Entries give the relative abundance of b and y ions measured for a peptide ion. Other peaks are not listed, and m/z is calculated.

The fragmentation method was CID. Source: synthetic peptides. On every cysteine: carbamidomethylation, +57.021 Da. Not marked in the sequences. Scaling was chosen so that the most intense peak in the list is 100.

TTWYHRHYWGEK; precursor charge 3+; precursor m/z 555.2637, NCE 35
[203.103,5] <b2>
[333.177,1] <y3>
[410.193,2] <y6²⁺>
[423.206,2] <b6²⁺>
[488.243,20] <y7²⁺>
[491.736,4] <b7²⁺>
[519.256,4] <y4>
[573.267,3] <b8²⁺>
[638.305,24] <y9²⁺>
[666.307,2] <b9²⁺>
[682.320,3] <y5>
[689.304,1] <b5>
[694.818,2] <b10²⁺>
[731.344,100] <y10²⁺>
[759.339,27] <b11²⁺>
[781.868,10] <y11²⁺>
[819.378,2] <y6>
[845.405,1] <b6>
[982.464,1] <b7>

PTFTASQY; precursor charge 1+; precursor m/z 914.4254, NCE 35
[310.140,3] <y2>
[346.176,5] <b3>
[397.172,5] <y3>
[447.224,17] <b4>
[468.209,2] <y4>
[518.261,46] <b5>
[569.257,41] <y5>
[605.293,31] <b6>
[716.325,24] <y6>
[733.352,100] <b7>
[817.373,3] <y7>

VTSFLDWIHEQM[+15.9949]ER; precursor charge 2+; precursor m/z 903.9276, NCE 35
[304.162,2] <y2>
[435.224,2] <b4>
[451.197,4] <y3>
[548.308,4] <b5>
[572.764,5] <y8²⁺>
[579.255,16] <y4>
[630.277,6] <y9²⁺>
[663.335,8] <b6>
[686.819,9] <y10²⁺>
[708.298,30] <y5>
[760.354,14] <y11²⁺>
[803.870,33] <y12²⁺>
[845.357,100] <y6>
[849.414,12] <b7>
[854.393,12] <y13²⁺>
[958.441,38] <y7>
[962.498,14] <b8>
[1099.557,23] <b9>
[1144.520,52] <y8>
[1228.600,21] <b10>
[1259.547,33] <y9>
[1356.658,9] <b11>
[1372.631,11] <y10>
[1503.694,3] <b12>
[1519.700,1] <y11>
[1606.732,3] <y12>
[1632.736,6] <b13>

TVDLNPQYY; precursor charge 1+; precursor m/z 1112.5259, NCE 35
[473.203,2] <y3>
[543.277,7] <b5>
[570.256,98] <y4>
[640.330,3] <b6>
[684.299,13] <y5>
[768.389,8] <b7>
[797.383,5] <y6>
[912.410,7] <y7>
[931.452,100] <b8>

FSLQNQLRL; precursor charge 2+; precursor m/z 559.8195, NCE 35
[235.108,6] <b2>
[288.203,22] <y2>
[348.192,2] <b3>
[386.227,4] <y6²⁺>
[401.287,19] <y3>
[442.769,33] <y7²⁺>
[476.250,8] <b4>
[486.285,23] <y8²⁺>
[494.272,100] <b8²⁺>
[529.346,15] <y4>
[590.293,4] <b5>
[643.389,31] <y5>
[718.352,4] <b6>
[771.447,22] <y6>
[831.436,7] <b7>
[884.531,11] <y7>
[971.563,4] <y8>
[987.537,6] <b8>